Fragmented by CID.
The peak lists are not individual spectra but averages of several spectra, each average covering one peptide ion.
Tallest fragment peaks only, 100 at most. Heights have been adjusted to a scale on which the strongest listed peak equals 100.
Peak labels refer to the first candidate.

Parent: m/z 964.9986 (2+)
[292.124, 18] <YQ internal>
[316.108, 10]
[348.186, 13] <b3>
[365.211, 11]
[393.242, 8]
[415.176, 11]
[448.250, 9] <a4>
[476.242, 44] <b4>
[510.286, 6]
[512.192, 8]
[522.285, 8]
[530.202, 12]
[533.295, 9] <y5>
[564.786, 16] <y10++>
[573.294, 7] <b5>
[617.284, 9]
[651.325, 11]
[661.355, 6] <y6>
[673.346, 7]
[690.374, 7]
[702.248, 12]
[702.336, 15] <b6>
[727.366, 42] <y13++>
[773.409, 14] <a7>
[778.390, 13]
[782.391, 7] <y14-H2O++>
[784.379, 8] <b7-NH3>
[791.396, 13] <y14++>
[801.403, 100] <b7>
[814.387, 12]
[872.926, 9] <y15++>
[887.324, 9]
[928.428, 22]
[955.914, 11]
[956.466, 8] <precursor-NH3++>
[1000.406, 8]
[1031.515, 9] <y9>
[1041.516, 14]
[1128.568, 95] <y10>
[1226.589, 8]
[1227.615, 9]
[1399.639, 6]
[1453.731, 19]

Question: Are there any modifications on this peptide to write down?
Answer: Yes. To report: carbamidomethylation on C10.

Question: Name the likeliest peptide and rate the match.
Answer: ALYQPEVPPC(cam)LQGTTVR (prob. 99%)